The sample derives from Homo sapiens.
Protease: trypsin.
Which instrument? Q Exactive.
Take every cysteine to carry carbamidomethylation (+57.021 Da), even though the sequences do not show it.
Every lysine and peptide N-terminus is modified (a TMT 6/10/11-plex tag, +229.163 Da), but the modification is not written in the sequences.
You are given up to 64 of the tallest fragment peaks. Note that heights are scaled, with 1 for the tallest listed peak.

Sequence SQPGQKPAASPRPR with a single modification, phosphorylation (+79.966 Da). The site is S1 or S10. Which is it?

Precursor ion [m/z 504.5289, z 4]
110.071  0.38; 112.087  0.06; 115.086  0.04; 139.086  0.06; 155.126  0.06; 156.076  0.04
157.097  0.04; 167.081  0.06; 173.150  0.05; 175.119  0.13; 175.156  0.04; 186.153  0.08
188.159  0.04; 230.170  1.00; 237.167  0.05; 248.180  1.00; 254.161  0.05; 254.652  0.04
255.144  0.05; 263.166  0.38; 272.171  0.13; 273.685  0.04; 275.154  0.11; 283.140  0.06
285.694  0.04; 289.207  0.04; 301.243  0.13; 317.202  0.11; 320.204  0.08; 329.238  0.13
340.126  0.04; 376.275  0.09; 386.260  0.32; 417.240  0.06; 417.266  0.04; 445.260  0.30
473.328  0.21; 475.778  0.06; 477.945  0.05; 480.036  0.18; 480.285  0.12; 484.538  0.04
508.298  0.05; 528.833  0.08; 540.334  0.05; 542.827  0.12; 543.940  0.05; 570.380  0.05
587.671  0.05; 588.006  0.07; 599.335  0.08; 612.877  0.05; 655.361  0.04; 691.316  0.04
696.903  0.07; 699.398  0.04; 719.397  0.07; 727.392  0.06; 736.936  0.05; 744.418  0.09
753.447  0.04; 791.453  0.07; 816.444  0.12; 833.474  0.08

It is on S10, making the peptide SQPGQKPAAS[Phospho]PRPR. Checked against b1+ at 317.202, b2+ at 445.260 and b6++ at 542.827: S10 fits, no fit for S1.

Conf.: confident, 99%
Ions assigned: 230.170 -> cleaved tag, 263.166 -> y4++, 445.260 -> b2+, 480.036 -> precursor-H3PO4++++, 272.171 -> y2+, 175.119 -> y1+, 480.285 -> precursor-H3PO4++++ 13C, 542.827 -> b6++, 317.202 -> b1+, 599.335 -> b4+, 833.474 -> y8-H3PO4+, 696.903 -> b10-H3PO4++, 283.140 -> internal QPG, 727.392 -> b5+, 417.240 -> y8-H3PO4++, 112.087 -> immonium R-NH3, 254.161 -> y2-H2O+, 255.144 -> y2-NH3+, 736.936 -> y12-H3PO4++, 508.298 -> y4-NH3+, 417.266 -> a2+, 289.207 -> a1+, 254.652 -> y4-NH3++, 699.398 -> a5+